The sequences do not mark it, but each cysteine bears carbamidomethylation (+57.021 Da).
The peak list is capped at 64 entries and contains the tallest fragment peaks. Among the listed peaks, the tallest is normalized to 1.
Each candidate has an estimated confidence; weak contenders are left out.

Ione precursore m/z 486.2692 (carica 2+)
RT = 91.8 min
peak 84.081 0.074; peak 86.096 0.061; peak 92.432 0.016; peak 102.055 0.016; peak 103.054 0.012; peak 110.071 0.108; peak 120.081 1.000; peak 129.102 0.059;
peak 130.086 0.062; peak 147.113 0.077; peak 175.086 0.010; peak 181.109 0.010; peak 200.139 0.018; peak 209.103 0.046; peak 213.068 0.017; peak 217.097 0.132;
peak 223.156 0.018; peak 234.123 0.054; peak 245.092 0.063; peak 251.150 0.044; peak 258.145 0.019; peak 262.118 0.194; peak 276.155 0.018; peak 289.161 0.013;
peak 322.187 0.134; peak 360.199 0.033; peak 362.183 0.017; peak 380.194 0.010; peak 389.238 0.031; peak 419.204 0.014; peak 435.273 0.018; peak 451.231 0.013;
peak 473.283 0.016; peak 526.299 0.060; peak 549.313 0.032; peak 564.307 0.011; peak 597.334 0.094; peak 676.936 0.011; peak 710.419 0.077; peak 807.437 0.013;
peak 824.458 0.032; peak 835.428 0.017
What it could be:
  FNLAHIEK (99%)
Elemental formula: C45H70N12O12
Precursor mass error: +0.2 ppm
Matched intensity: 87%
Cleavages seen: 7 of 7
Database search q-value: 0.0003
Protein match: Catalase (katA, P77872)
Organism: Helicobacter pylori
Observed mass: 970.524 Da
Residues the ladder does not order: none
Peak identities: 147.113 y1 | 276.155 y2 | 389.238 y3 | 526.299 y4 | 597.334 y5 | 710.419 y6 | 824.458 y7 | 262.118 b2 | 129.102 y1-H2O | 130.086 y1-NH3 | 258.145 y2-H2O | 807.437 y7-NH3 | 245.092 b2-NH3 | 234.123 a2 | 181.109 int. AH-CO | 209.103 int. AH | 223.156 int. HI-CO | 251.150 int. HI | 322.187 int. LAH | 362.183 int. HIE-H2O | 380.194 int. HIE | 435.273 int. LAHI | 451.231 int. AHIE | 84.081 K-NH3 immonium | 86.096 L/I immonium | 102.055 E immonium | 110.071 H immonium | 120.081 F immonium

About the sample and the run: Peptides were produced with trypsin as the protease.